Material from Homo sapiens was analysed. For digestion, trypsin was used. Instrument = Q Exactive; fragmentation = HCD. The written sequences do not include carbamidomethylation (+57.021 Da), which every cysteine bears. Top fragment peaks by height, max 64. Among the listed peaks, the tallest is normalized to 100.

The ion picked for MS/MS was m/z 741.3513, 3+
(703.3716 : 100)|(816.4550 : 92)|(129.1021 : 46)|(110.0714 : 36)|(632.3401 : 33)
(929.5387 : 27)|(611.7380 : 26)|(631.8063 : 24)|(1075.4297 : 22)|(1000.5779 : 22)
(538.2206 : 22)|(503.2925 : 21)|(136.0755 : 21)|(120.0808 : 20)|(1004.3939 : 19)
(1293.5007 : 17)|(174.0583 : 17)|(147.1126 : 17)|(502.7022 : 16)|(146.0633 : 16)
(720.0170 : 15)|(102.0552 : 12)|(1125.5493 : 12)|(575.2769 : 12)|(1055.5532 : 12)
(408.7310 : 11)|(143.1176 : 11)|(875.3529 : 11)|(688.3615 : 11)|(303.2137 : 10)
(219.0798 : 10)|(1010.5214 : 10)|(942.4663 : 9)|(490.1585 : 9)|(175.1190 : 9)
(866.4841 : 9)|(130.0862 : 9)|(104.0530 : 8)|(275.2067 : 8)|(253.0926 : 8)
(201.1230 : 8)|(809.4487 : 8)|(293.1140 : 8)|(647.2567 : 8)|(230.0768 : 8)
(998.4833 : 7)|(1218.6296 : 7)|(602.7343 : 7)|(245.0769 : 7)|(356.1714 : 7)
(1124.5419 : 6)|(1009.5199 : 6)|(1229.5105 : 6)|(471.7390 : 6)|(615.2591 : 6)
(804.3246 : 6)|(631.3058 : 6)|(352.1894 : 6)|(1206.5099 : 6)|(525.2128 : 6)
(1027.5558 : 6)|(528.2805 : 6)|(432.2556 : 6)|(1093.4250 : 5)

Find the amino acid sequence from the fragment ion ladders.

The precursor m/z of 741.3513 at charge 3+ translates to a neutral mass of 2221.032 Da.

y series from the C-terminal end, starting value H2O + H+ (19.018):
y1 147.1126: +128.0948 = K
y2 303.2137: +156.1011 = R
y3 432.2556: +129.0419 = E
y4 503.2925: +71.0369 = A
y5 632.3401: +129.0476 = E
y6 703.3716: +71.0315 = A
y7 816.4550: +113.0834 = L/I
y8 929.5387: +113.0837 = L/I
y9 1000.5779: +71.0392 = A
Mass difference, last y ion to MH+: 1221.46 = an unresolved gap

The b series goes from the N-terminus, and its starting value is a proton (1.007):
b1 174.0583: +173.0510 = M with the terminal +42.01
b? 490.1585: +316.1002 = an unresolved gap
b? 804.3246: +314.1661 = a gap, perhaps K + W
b? 875.3529: +71.0283 = A
b? 1004.3939: +129.0410 = E
b? 1075.4297: +71.0358 = A
b? 1293.5007: +218.0710 = a gap, perhaps A + M(+15.99), or M + S

The complement of y 1000.5779 lies 147.04 from b 1075.4297: M(+15.99)

Sequence with mass gaps: [Acetyl]-M{316.1002}{314.1661}AEAM[Oxidation]ALLAEAERK. L stands for leucine or isoleucine, which have the same mass.

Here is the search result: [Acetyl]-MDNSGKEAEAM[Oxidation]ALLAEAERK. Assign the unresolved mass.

316.1002 = DNS (calculated 316.102)
314.1661 = GKE (calculated 314.159)
Its calculated mass is 2221.035 Da, and the precursor gives 2221.032.

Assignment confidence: high
Identified fragments:
- y1, 147.1126
- y2, 303.2137
- y3, 432.2556
- y4, 503.2925
- y5, 632.3401
- y6, 703.3716
- y6++, 352.1894
- y7, 816.4550
- y7++, 408.7310
- y8, 929.5387
- y9, 1000.5779
- b1, 174.0583
- b4, 490.1585
- b7, 804.3246
- b8, 875.3529
- b9, 1004.3939
- b9++, 502.7022
- b10, 1075.4297
- b10++, 538.2206
- b11++, 611.7380
- b12, 1293.5007
- b12++, 647.2567
- y1-H2O, 129.1021
- y1-NH3, 130.0862
- b11-H2O++, 602.7343
- b12-CH4SO, 1229.5105
- a1, 146.0633
- prec-CH4SO+++, 720.0170
- AM[Oxidation] internal, 219.0798
- DN internal, 230.0768
- E immonium, 102.0552
- M immonium, 104.0530